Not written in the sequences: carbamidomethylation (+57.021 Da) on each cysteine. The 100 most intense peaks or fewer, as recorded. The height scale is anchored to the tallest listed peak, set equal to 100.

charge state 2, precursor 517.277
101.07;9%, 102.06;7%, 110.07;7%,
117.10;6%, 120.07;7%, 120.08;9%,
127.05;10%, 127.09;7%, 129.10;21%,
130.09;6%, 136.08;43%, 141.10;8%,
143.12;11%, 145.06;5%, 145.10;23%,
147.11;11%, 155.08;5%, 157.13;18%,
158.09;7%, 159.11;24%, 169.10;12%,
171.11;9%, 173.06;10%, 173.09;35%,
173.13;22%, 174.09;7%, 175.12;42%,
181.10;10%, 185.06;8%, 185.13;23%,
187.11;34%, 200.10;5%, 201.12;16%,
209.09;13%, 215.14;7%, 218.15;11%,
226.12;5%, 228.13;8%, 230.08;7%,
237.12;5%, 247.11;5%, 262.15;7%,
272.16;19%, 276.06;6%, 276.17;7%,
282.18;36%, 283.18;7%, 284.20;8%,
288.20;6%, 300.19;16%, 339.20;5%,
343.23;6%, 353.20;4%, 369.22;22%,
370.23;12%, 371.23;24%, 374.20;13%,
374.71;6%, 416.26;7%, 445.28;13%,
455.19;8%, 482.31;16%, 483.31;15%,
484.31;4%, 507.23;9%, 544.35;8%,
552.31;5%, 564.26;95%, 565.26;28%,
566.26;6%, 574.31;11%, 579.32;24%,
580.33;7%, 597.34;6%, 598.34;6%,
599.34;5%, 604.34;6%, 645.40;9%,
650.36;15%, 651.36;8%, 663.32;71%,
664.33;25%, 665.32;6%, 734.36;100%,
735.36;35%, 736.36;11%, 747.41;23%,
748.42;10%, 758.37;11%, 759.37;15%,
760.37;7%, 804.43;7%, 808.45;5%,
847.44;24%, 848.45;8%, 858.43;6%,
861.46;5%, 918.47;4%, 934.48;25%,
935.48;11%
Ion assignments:
mz,ion
175.12,y1
276.17,y2
507.23,y4
564.26,y5
663.32,y6
734.36,y7
847.44,y8
934.48,y9
187.11,b2
300.19,b3
371.23,b4
158.09,y1-NH3
169.10,b2-H2O
282.18,b3-H2O
159.11,a2
343.23,a4
143.12,internal-AV-CO
145.10,internal-AT-CO
155.08,internal-AT-H2O
157.13,internal-IA-CO
171.11,internal-AV
173.09,internal-AT
173.13,internal-SI-CO
185.13,internal-IA
201.12,internal-SI
228.13,internal-AVG
272.16,internal-SIA
284.20,internal-IAV
174.09,internal-AT isotope
283.18,b3-H2O isotope
565.26,y5 isotope
566.26,y5 2nd isotope
664.33,y6 isotope
665.32,y6 2nd isotope
735.36,y7 isotope
736.36,y7 2nd isotope
848.45,y8 isotope
935.48,y9 isotope
Proposed peptide: VSIAVGCATR, 0.99
PTMs: only the fixed ones
Formula: C42H76N14O14S
Theoretical neutral mass: 1032.5386 Da
Share of listed intensity explained: 60%
Protein: Transketolase (TKT, P29401)

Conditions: The sample originates from Homo sapiens. Conditions of this sample: run type: fraction series; strain: MHCC97H; material: cells; health: hepatocellular carcinoma; method: Q Exactive, data-dependent LC-MS/MS. How were the ions fragmented? By HCD.